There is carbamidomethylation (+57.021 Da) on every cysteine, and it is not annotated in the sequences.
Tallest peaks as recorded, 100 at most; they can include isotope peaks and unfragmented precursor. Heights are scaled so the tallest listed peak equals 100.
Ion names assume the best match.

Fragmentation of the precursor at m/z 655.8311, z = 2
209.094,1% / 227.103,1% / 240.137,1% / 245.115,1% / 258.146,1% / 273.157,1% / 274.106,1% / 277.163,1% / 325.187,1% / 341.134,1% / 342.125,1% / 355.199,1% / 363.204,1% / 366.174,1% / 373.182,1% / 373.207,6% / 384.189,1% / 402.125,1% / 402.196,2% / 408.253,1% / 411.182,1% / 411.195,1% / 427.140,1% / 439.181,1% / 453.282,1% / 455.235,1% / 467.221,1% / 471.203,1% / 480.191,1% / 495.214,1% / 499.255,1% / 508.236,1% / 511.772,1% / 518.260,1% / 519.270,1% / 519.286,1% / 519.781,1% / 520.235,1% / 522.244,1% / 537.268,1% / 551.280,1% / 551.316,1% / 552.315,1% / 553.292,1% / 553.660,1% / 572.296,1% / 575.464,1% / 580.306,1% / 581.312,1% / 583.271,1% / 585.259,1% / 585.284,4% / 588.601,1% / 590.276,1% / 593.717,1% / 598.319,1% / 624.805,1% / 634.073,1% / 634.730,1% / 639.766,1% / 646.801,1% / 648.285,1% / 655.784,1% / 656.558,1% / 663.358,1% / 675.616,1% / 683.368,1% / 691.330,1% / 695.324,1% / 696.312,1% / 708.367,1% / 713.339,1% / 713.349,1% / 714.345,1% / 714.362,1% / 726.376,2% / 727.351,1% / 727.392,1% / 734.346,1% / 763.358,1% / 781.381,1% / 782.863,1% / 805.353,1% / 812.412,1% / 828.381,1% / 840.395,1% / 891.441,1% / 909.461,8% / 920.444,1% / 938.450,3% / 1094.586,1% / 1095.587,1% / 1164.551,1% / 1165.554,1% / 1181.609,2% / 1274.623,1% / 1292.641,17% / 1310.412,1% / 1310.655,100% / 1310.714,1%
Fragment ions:
| m/z | ion |
|---|---|
| 373.207 | y_3 |
| 585.284 | y_5 |
| 713.339 | y_6 |
| 812.412 | y_7 |
| 909.461 | y_8 |
| 455.235 | y_8^2+ |
| 519.286 | y_9^2+ |
| 1094.586 | y_10 |
| 1181.609 | y_11 |
| 274.106 | b_3 |
| 402.196 | b_4 |
| 499.255 | b_5 |
| 598.319 | b_6 |
| 726.376 | b_7 |
| 938.450 | b_9 |
| 518.260 | b_10^2+ |
| 1164.551 | b_11 |
| 258.146 | y_2-18 |
| 355.199 | y_3-18 |
| 471.203 | y_4-17 |
| 695.324 | y_6-18 |
| 696.312 | y_6-17 |
| 891.441 | y_8-18 |
| 384.189 | b_4-18 |
| 580.306 | b_6-18 |
| 708.367 | b_7-18 |
| 920.444 | b_9-18 |
| 1310.655 | precursor |
| 325.187 | int PVQ |
| 342.125 | int DPE |
| 439.181 | int PDPE |
| 453.282 | int KPVQ |
| 714.345 | y_6 isotope |
| 1095.587 | y_10 isotope |
| 1165.554 | b_11 isotope |
Top hit: ESGKPVQPDPEK
Posterior probability: 99%
Lower-ranked matches: none found
Modifications: none
Error: -2.9 ppm
Intensity explained: 81%
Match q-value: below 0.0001
Source protein: Glycoside hydrolase family 57 (Amuc_1868, B2UN71)
Residues: 382-393
Precursor neutral mass: 1309.648 Da

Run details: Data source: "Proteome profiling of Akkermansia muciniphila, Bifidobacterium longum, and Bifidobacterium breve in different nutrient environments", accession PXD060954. Organism(s): Akkermansia muciniphila ATCC BAA-835. The sample: strain: ATCC BAA-835; treatment: monoculture; medium: BHI base medium; material: cell pellet; time: 24 h. Digested with trypsin. The instrument in this experiment was timsTOF Pro.